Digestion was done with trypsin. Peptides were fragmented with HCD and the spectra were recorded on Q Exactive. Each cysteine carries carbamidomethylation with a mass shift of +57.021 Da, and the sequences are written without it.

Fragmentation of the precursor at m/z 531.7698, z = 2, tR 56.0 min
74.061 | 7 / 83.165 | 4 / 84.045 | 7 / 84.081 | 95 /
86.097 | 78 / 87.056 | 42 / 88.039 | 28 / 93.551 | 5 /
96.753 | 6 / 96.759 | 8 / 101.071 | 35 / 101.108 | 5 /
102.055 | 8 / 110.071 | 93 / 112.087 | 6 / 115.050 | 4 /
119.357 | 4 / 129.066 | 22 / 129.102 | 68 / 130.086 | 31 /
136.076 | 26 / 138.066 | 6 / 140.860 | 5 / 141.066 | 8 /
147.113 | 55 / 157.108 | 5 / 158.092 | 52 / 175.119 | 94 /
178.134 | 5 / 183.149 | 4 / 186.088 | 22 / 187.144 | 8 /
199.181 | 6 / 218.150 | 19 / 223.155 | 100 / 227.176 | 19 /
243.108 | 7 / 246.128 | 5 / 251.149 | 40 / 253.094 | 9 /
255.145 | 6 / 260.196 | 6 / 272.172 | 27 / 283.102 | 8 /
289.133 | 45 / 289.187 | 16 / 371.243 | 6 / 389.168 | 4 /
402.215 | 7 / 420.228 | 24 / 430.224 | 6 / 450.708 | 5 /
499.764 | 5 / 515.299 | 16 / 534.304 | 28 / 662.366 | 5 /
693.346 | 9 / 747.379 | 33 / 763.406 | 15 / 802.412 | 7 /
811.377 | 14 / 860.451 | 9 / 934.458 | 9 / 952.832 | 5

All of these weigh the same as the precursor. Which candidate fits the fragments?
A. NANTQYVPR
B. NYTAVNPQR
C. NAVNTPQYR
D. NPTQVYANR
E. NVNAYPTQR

Select A (NANTQYVPR).

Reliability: secure, 99%
Interpreted peaks: {"Imm-T": 74.061, "Imm-Q-NH3": 84.045, "a(1)": 87.056, "Imm-Q": 101.071, "Imm-R-NH3": 112.087, "Imm-Y": 136.076, "y(1)-H2O": 157.108, "a(2)": 158.092, "y(1)": 175.119, "b(2)": 186.088, "y(2)-NH3": 255.145, "y(2)": 272.172, "b(3)-NH3": 283.102, "y(3)": 371.243, "y(7)-H2O(2+)": 430.224, "y(4)": 534.304, "y(5)": 662.366, "y(6)": 763.406}
Probably co-isolated: GANQCIMAAK [z=2] - b(2) 129.066, y(1) 147.113, y(2) 218.150, b(3) 243.108, y(3) 289.187, y(4) 420.228, y(6) 693.346